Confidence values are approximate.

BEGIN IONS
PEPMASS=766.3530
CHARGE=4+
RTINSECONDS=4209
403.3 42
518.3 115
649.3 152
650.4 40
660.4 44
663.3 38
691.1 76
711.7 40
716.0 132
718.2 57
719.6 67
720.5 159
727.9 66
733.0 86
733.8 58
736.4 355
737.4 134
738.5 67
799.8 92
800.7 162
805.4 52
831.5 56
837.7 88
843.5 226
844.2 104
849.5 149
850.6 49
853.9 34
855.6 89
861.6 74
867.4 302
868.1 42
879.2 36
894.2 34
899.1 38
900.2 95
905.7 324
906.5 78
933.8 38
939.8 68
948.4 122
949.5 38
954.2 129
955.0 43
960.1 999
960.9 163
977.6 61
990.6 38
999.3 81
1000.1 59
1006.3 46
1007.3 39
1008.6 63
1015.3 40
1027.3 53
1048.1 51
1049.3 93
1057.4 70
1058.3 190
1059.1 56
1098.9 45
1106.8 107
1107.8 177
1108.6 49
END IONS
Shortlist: no reliable match

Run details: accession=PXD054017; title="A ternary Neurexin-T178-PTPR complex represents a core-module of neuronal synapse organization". Organisms in this study: Mus musculus and Rattus norvegicus. The peptides result from digestion with trypsin. Expect fragment mass errors of up to 0.5 m/z.